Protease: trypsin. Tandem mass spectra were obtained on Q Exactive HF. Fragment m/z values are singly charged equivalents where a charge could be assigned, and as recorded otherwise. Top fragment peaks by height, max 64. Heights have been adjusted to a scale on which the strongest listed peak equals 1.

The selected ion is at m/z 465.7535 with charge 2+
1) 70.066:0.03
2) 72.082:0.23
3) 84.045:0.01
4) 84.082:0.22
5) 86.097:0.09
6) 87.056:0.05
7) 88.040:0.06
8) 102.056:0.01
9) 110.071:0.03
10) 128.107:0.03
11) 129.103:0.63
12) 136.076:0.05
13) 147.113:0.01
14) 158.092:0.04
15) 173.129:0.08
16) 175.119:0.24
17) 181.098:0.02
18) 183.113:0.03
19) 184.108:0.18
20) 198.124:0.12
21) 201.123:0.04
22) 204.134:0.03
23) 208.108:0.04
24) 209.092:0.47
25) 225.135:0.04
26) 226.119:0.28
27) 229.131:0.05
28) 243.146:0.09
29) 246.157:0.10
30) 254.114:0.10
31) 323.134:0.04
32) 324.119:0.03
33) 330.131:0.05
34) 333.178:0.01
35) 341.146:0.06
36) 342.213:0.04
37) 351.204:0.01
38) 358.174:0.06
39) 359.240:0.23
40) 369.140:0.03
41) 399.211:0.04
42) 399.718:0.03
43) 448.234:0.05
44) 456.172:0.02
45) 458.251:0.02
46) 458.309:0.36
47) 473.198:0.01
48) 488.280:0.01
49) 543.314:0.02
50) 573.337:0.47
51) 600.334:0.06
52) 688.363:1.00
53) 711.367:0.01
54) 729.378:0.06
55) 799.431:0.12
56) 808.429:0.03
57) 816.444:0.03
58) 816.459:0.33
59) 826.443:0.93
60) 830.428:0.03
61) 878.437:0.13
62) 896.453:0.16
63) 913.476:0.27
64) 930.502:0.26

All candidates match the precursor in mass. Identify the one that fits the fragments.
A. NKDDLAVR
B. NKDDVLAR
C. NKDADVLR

B
Matching the b and y ions to the spectrum gives 8 for A, 10 for B and 6 for C.

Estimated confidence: 99%
Interpreted peaks: y1+ 175.12, y2+ 246.16, y3+ 359.24, y4+ 458.31, y5+ 573.34, y6+ 688.36, y7+ 816.46, b2+ 243.15, b3+ 358.17, b4+ 473.20, y1-NH3+ 158.09, y2-NH3+ 229.13, y3-NH3+ 342.21, y7-NH3+ 799.43, b2-H2O+ 225.14, b2-NH3+ 226.12, b3-NH3+ 341.15, b4-NH3+ 456.17, a1+ 87.06, precursor+ 930.50, internal DDV 330.13, Imm-V 72.08, Imm-K-NH3 84.08, Imm-L/I 86.10, Imm-D 88.04